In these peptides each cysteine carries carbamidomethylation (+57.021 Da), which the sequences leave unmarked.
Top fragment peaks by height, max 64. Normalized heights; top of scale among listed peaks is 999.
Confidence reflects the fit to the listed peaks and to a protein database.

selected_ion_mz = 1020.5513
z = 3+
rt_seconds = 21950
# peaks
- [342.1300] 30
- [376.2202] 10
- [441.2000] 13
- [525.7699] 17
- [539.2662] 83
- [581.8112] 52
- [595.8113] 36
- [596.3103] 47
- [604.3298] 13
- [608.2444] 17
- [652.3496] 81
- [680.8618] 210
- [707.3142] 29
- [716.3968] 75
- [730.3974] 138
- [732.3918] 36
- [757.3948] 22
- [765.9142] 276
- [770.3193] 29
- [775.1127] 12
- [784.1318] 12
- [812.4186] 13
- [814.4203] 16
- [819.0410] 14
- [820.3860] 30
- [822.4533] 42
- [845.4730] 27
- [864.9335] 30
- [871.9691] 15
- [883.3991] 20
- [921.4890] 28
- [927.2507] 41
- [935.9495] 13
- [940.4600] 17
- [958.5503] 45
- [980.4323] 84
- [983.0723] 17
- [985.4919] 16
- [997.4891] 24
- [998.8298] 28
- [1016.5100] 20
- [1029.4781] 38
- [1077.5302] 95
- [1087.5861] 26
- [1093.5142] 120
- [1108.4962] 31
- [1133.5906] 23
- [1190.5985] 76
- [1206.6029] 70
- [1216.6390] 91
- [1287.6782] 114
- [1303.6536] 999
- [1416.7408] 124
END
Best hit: GNLLYNHQHIIGVALLPILCLVCGESR (99%)
Modified residues: only the fixed ones
Elemental formula: C136H223N39O37S2
Explained intensity: 72%
From protein: GAP40 (BN1205_001980, B9PRA3)
Measured neutral mass: 3058.632 Da
Fragment assignments:
mz,ion
608.2444,y5
707.3142,y6
980.4323,y8
1093.5142,y9
1206.6029,y10
1303.6536,y11
1416.7408,y12
812.4186,b7
940.4600,b8
1077.5302,b9
539.2662,b9++
1190.5985,b10
595.8113,b10++
652.3496,b11++
680.8618,b12++
730.3974,b13++
765.9142,b14++
822.4533,b15++
983.0723,y18-H2O++
757.3948,b14-NH3++
596.3103,b10++ iso1
Likely also present: FYPEDVAEELIQDITQK [z=2] - y3 376.2202, y5 604.3298, y6 732.3918, y7 845.4730, y10 1216.6390, y11 1287.6782

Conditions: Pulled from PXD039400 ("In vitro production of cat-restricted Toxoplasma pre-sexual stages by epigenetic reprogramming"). Species listed for the study: Homo sapiens and Toxoplasma gondii RH. Experimental condition: strain: RH AP2XII-1 mAID / AP2XI-2 mAID; material: infected human foreskin fibroblast cells; genotype: AP2XII-1 and AP2XI-2 conditional double knockdown (auxin-inducible degron); treatment: indole-3-acetic acid (AP2 depletion); time: 48 h; medium: DMEM with 10% fetal bovine serum. Peptides were produced with trypsin as the protease. Instrument = Q Exactive HF.